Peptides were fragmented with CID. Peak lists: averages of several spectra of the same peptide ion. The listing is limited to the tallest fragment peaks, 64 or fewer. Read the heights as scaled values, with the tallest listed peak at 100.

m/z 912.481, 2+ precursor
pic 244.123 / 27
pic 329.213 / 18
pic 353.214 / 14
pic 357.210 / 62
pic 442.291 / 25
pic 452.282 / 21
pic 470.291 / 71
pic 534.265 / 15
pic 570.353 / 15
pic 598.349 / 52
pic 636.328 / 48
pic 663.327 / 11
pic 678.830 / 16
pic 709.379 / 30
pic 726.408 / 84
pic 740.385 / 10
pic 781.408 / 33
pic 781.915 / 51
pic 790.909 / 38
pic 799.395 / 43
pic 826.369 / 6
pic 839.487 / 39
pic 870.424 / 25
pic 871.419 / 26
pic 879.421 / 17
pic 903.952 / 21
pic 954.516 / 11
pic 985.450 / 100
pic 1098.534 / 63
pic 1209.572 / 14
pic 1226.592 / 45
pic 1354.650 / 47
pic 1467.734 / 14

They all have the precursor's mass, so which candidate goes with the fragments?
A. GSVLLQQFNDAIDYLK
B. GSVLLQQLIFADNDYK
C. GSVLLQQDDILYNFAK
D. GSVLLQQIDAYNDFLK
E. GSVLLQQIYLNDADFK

D
Matching the b and y ions to the spectrum gives 10 for A, 12 for B, 10 for C, 16 for D and 12 for E.

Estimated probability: 0.99
Assigned peaks: 636.328: y5; 799.395: y6; 870.424: y7; 985.450: y8; 1098.534: y9; 1226.592: y10; 1354.650: y11; 1467.734: y12; 790.909: y13(2+); 244.123: b3; 357.210: b4; 470.291: b5; 598.349: b6; 726.408: b7; 839.487: b8; 954.516: b9; 1209.572: y10-NH3; 452.282: b5-H2O; 709.379: b7-NH3; 329.213: a4; 442.291: a5; 570.353: a6; 903.952: precursor-NH3(2+); 871.419: y7 iso1